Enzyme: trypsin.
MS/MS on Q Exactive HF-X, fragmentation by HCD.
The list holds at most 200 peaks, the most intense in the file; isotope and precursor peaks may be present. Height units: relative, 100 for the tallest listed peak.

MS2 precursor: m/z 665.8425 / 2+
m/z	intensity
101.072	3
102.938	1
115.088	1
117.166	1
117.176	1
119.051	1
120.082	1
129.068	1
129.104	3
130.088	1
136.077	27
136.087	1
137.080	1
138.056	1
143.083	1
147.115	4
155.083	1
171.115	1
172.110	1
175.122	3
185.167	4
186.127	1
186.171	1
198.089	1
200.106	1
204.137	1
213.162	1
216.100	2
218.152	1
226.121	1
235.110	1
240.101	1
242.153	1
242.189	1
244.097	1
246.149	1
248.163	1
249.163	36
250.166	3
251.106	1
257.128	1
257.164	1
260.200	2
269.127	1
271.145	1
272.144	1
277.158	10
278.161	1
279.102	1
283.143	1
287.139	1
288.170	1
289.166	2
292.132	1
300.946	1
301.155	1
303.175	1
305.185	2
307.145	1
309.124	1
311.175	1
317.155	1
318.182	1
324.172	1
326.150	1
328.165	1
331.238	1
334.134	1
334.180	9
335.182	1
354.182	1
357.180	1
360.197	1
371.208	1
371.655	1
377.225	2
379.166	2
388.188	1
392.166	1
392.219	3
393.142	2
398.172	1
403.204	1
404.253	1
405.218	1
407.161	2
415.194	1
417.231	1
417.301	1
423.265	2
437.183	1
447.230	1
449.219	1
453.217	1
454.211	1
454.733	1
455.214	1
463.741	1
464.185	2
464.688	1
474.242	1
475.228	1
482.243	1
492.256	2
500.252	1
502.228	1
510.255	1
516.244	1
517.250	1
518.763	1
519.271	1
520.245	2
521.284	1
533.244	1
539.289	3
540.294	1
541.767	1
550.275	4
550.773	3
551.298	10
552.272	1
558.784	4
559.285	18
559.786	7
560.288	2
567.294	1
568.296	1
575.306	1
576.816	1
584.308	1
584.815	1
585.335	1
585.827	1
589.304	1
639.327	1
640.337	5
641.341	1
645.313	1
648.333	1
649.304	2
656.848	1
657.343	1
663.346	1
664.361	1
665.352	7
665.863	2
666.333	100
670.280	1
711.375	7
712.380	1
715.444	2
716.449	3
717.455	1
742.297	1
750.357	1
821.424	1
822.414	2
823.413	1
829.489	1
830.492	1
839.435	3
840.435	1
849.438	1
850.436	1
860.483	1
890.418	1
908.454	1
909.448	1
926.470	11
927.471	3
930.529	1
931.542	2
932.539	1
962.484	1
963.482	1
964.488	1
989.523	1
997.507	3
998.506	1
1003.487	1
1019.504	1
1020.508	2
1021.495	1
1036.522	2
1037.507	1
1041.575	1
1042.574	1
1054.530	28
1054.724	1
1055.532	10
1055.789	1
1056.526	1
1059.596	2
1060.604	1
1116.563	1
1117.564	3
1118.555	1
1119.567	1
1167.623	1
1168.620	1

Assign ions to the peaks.
- 147.115: y1
- 248.163: y2
- 305.185: y3
- 392.219: y4
- 539.289: y5
- 640.337: y6
- 711.375: y7
- 839.435: y8
- 926.470: y9
- 463.741: y9 2+
- 997.507: y10
- 1054.530: y11
- 1167.623: y12
- 584.308: y12 2+
- 277.158: b2
- 334.180: b3
- 405.218: b4
- 492.256: b5
- 129.104: y1-H2O
- 130.088: y1-NH3
- 521.284: y5-H2O
- 821.424: y8-H2O
- 822.414: y8-NH3
- 908.454: y9-H2O
- 454.733: y9-H2O 2+
- 1036.522: y11-H2O
- 1037.507: y11-NH3
- 518.763: y11-H2O 2+
- 575.306: y12-H2O 2+
- 474.242: b5-H2O
- 249.163: a2
- 377.225: a4
- 129.068: int(GA)
- 171.115: int(LG)
- 172.110: int(QA-CO)
- 198.089: int(SQ-H2O)
- 200.106: int(QA)
- 216.100: int(SQ)
- 235.110: int(FS)
- 242.153: int(LGA)
- 269.127: int(ASQ-H2O)
- 283.143: int(QAT-H2O)
- 287.139: int(ASQ)
- 292.132: int(FSG)
- 301.155: int(QAT)
- 388.188: int(SQAT)
- 101.072: imm(Q)
- 120.082: imm(F)
- 136.077: imm(Y)
- 137.080: imm(Y) 13C
- 250.166: a2 13C
- 278.161: b2 13C
- 335.182: b3 13C
- 540.294: y5 13C
- 641.341: y6 13C
- 712.380: y7 13C
- 823.413: y8-NH3 13C
- 840.435: y8 13C
- 927.471: y9 13C
- 998.506: y10 13C
- 1055.532: y11 13C
- 1056.526: y11 13C2
- 1168.620: y12 13C

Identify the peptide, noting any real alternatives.
YLGASQATFSGTK
Chance of being right: 99%
Probable co-eluting peptide: LVPGNGQITMNGK/2 at m/z 664.86, with y2 204.137, b2 213.162, y3 318.182, y5 550.275, y9 962.484, y10 1019.504, y11 1116.563